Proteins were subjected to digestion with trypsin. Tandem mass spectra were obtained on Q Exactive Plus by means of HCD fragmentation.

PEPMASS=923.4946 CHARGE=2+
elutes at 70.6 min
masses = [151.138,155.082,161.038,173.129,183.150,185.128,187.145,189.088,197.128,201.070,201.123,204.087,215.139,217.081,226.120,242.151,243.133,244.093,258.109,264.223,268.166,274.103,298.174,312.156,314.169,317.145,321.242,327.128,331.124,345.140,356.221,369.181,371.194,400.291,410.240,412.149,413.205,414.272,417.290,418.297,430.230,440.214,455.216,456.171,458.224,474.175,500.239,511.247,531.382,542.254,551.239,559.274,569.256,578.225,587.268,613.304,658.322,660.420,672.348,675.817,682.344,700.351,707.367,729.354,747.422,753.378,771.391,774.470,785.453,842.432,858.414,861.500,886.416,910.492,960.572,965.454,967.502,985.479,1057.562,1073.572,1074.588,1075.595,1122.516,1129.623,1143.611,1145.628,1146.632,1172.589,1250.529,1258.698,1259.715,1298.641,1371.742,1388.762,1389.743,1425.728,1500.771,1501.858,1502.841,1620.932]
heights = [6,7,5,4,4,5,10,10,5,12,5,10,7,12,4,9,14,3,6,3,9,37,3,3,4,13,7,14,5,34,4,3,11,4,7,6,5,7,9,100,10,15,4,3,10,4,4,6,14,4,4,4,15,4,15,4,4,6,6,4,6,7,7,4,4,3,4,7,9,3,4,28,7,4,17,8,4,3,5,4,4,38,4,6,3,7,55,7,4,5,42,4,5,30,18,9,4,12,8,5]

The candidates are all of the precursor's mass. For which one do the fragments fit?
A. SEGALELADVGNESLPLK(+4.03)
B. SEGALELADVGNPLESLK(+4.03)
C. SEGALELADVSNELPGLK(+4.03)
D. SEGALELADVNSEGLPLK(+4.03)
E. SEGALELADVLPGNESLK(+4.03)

SEGALELADVSNELPGLK(+4.03), option C. A count of matched b and y ions gives 18 for A, 18 for B, 23 for C, 20 for D and 18 for E.

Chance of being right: 0.99
Interpreted peaks: y_1 (151.138); int. PG (155.082); int. AL (185.128); a_2 (189.088); int. LE-28 (215.139); b_2 (217.081); int. GAL (242.151); int. LE (243.133); int. NE (244.093); int. EGA (258.109); y_2 (264.223); int. LPG (268.166); b_3 (274.103); int. ALE (314.169); a_4 (317.145); y_3 (321.242); b_4-18 (327.128); int. SNE (331.124); b_4 (345.140); int. LEL (356.221); int. EGAL (371.194); y_4 (418.297); a_5 (430.230); b_5-18 (440.214); b_5 (458.224); y_5 (531.382); a_6 (559.274); b_6-18 (569.256); b_6 (587.268); y_6 (660.420); b_7-18 (682.344); b_7 (700.351); b_8-18 (753.378); b_8 (771.391); y_7 (774.470); y_8 (861.500); b_9 (886.416); y_9 (960.572); b_10 (985.479); y_10 (1075.595); y_11 (1146.632); y_12 (1259.715); y_13-17 (1371.742); y_13 (1388.762); y_14 (1501.858)